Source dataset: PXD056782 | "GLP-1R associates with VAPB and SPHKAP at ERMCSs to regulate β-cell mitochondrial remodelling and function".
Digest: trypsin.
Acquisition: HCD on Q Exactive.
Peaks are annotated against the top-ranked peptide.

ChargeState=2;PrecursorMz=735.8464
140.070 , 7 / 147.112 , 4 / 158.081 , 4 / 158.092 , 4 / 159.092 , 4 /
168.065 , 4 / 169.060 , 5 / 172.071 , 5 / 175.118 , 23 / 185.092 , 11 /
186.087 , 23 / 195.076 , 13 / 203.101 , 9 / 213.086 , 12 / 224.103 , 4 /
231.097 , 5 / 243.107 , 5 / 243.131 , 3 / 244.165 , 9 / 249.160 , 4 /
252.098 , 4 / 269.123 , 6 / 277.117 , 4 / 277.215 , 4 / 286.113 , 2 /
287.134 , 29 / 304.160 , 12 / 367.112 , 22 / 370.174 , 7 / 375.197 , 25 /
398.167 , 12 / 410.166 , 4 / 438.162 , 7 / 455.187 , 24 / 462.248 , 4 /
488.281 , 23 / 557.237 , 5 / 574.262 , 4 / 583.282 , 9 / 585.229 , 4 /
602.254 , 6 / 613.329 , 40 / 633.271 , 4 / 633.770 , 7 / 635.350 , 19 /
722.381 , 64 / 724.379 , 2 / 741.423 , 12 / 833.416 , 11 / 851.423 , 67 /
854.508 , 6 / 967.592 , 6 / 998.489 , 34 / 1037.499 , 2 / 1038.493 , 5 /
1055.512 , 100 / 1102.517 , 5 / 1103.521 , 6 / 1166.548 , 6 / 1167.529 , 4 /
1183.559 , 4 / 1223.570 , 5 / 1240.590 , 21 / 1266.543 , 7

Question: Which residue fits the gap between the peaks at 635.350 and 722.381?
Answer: Observed 87.031, residue mass 87.032, matched to serine (S).

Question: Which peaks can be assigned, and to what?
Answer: 175.12 = y1 +R; 304.16 = y2 +E; 375.20 = y3 +A; 488.28 = y4 +L; 635.35 = y5 +F; 722.38 = y6 +S; 851.42 = y7 +E; 998.49 = y8 +F; 1055.51 = y9 +G; 1240.59 = y11 +GQ; 231.10 = b2 +ET; 1167.53 = b11; 158.09 = y1-17; 287.13 = y2-17; 833.42 = y7-18; 1037.50 = y9-18; 1038.49 = y9-17; 1166.55 = y10-17; 583.28 = y10-18(2+); 1223.57 = y11-17; 213.09 = b2-18; 398.17 = b4-18; 455.19 = b5-18; 602.25 = b6-18; 203.10 = a2; 186.09 = internal GQ; 243.11 = internal GQG; 277.12 = internal FE

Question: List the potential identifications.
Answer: ETGQGFESFLAER (prob. 99%)

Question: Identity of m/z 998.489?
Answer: The ion y8 accounts for m/z 998.489: the last 8 residues (FESFLAER), charge 1+.